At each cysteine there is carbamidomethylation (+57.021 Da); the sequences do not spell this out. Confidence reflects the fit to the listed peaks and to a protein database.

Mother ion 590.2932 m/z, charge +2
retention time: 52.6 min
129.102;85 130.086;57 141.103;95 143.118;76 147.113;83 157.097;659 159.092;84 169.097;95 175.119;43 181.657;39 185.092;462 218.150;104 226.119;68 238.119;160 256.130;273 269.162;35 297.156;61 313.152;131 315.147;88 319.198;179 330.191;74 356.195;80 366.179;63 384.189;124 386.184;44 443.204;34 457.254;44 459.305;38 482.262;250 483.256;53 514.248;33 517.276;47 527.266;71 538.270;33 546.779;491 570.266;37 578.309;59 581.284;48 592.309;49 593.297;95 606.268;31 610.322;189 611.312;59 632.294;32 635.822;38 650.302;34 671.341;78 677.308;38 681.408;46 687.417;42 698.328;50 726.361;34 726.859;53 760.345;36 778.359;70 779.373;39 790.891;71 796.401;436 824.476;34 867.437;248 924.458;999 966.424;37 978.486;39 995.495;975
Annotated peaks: 147.113 = y1; 218.150 = y2; 319.198 = y3; 482.262 = y4; 610.322 = y5; 796.401 = y6; 867.437 = y7; 924.458 = y8; 995.495 = y9; 546.779 = y10(2+); 185.092 = b2; 256.130 = b3; 313.152 = b4; 384.189 = b5; 570.266 = b6; 698.328 = b7; 129.102 = y1-H2O; 130.086 = y1-NH3; 592.309 = y5-H2O; 593.297 = y5-NH3; 779.373 = y6-NH3; 538.270 = y10-NH3(2+); 238.119 = b3-H2O; 366.179 = b5-H2O; 157.097 = a2; 356.195 = a5; 581.284 = precursor-H2O(2+); 141.103 = int(PA-CO); 169.097 = int(PA); 226.119 = int(PAG); 297.156 = int(PAGA); 315.147 = int(WQ); 386.184 = int(AWQ); 443.204 = int(GAWQ); 159.092 = Imm-W
Candidates, best first:
1. SPAGAWQYTAK - firm, 99%
Mods: none | Chemical formula: C54H78N14O16 | Theoretical neutral mass: 1178.5720 Da | Mass error: -0.1 ppm | Matched intensity: 83% | Cleavages seen: 10 of 10 | Organism: Mycobacterium tuberculosis | Observed mass: 1178.572 Da

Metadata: Derived from Mycobacterium tuberculosis H37Rv. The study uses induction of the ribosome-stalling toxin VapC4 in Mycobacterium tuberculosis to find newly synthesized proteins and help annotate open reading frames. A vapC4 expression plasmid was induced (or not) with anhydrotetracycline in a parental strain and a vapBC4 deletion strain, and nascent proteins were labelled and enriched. The protease used was trypsin. Run on Orbitrap Eclipse.